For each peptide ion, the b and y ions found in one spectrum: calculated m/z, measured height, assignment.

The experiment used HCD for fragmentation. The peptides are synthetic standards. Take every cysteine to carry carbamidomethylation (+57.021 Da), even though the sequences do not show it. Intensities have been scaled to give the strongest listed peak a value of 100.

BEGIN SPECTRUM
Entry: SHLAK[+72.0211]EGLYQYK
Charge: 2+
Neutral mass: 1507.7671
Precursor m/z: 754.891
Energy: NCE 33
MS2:
147.113  12 y1
225.098  100 b2
310.176  16 y2
338.182  48 b3
398.203  2 b7++
409.219  13 b4
438.235  7 y3
454.745  2 b8++
601.298  12 y4
609.336  9 b5
681.838  1 b11++
711.375  3 y11++
714.382  3 y5
738.378  7 b6
771.404  15 y6
795.400  8 b7
900.446  13 y7
908.484  15 b8
1071.547  8 b9
1100.562  16 y8
1171.599  34 y9
1199.605  5 b10
1284.683  29 y10
1362.669  1 b11
END SPECTRUM

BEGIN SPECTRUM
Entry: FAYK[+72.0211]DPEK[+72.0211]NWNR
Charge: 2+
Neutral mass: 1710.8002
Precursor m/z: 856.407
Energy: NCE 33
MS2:
175.119  17 y1
219.113  28 b2
289.162  4 y2
382.176  3 b3
475.241  4 y3
508.251  6 y7++
582.292  1 b4
589.284  9 y4
697.319  3 b5
789.400  10 y5
918.443  2 y6
1015.496  100 y7
1130.522  28 y8
1330.639  11 y9
1493.702  4 y10
END SPECTRUM

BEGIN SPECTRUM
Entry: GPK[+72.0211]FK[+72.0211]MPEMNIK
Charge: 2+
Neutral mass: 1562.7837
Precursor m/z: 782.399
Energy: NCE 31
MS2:
147.113  22 y1
260.197  11 y2
355.198  100 b3
374.240  12 y3
417.215  1 b6++
502.266  15 b4
505.280  16 y4
530.263  4 b8++
634.323  6 y5
702.382  7 b5
705.362  6 y10++
731.376  78 y6
753.888  10 y11++
833.423  8 b6
862.416  36 y7
930.475  2 b7
1059.518  4 b8
1062.532  30 y8
1209.601  23 y9
1409.717  5 y10
END SPECTRUM

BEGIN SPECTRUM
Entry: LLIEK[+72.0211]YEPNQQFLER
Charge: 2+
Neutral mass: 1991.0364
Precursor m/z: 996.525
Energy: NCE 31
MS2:
175.119  48 y1
227.175  55 b2
304.162  8 y2
340.259  11 b3
417.246  9 y3
469.302  8 b4
516.267  7 y8++
564.314  8 y4
662.320  1 y10++
692.373  7 y5
820.431  3 y6
832.482  1 b6
934.474  2 y7
961.524  4 b7
1031.527  100 y8
1160.569  24 y9
1300.678  1 b10
1323.633  56 y10
1523.749  9 y11
1575.805  2 b12
1652.792  8 y12
END SPECTRUM

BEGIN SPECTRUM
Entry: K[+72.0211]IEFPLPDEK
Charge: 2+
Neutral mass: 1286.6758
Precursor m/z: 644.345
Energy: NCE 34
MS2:
147.113  7 y1
276.155  24 y2
314.207  26 b2
391.182  5 y3
423.224  7 y7++
443.250  24 b3
488.235  100 y4
590.318  3 b4
601.319  6 y5
687.371  1 b5
698.372  52 y6
800.455  1 b6
845.440  21 y7
974.483  32 y8
1087.567  11 y9
END SPECTRUM

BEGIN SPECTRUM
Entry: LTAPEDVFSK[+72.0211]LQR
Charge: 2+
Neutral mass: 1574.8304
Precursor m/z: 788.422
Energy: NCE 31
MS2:
175.119  42 y1
215.139  24 b2
286.176  2 b3
303.178  17 y2
383.229  5 b4
416.262  16 y3
425.743  1 y6++
597.312  5 y9++
616.378  12 y4
637.337  11 b11++
645.838  100 y10++
681.357  18 y11++
703.410  48 y5
726.367  2 b7
850.478  83 y6
873.435  3 b8
949.547  27 y7
960.467  3 b9
1064.573  44 y8
1193.616  33 y9
1290.669  66 y10
1361.706  15 y11
END SPECTRUM

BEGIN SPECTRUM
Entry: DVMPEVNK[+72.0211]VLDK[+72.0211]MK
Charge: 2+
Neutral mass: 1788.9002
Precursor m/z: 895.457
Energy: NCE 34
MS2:
147.113  23 y1
215.103  82 b2
278.153  14 y2
346.143  6 b3
478.269  40 y3
593.296  42 y4
706.380  69 y5
722.889  61 y11++
788.410  7 y12++
805.449  62 y6
1005.565  29 y7
1119.608  69 y8
1218.676  50 y9
1347.719  18 y10
1444.772  100 y11
END SPECTRUM

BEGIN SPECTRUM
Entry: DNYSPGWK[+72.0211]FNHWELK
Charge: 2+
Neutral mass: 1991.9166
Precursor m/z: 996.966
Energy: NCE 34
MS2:
147.113  18 y1
230.077  100 b2
260.197  22 y2
389.239  7 y3
393.140  27 b3
480.173  8 b4
575.319  19 y4
708.857  5 y10++
712.378  16 y5
757.383  30 y11++
800.899  7 y12++
826.421  14 y6
939.452  17 y14++
973.489  25 y7
1173.605  17 y8
1359.684  7 y9
1416.706  10 y10
1513.759  40 y11
1600.791  5 y12
END SPECTRUM